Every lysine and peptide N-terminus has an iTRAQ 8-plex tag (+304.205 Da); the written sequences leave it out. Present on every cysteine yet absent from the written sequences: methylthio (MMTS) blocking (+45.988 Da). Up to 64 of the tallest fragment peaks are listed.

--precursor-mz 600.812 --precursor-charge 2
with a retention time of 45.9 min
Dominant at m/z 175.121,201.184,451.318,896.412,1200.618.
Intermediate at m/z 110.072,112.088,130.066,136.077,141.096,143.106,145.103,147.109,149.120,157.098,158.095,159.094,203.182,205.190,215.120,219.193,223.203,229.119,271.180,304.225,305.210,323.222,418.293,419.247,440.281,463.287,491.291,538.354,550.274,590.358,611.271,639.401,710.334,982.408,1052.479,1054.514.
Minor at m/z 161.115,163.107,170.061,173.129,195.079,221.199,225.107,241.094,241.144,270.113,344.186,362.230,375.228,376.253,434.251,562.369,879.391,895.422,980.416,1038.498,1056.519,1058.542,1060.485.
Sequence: WVCSSLR
Certainty: 90%
Next best: -
Modified residues: only the fixed ones; Chemical formula: C45[13C]7H85N14[15N]O13S2; Monoisotopic mass: 1199.6098 Da; Matched intensity: 34%; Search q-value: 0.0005; Protein match: Fatty acid synthase (FASN, P49327); Protein positions: 1546-1552; Measured neutral mass: 1199.609 Da
Marked peaks:
* 175.121 = y1
* 375.228 = y3
* 611.271 = y5
* 710.334 = y6
* 491.291 = b1
* 590.358 = b2
* 158.095 = y1-NH3
* 271.180 = y2-NH3
* 895.422 = b5-H2O
* 562.369 = a2
* 1200.618 = p
* 112.088 = immonium R-NH3
* 159.094 = immonium W
* 305.210 = whole tag

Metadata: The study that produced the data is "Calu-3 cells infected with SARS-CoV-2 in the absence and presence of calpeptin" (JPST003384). Organism: Homo sapiens. Experimental condition: strain: Calu-3; material: cells. The proteins had been digested by trypsin. Data were collected on TripleTOF 5600.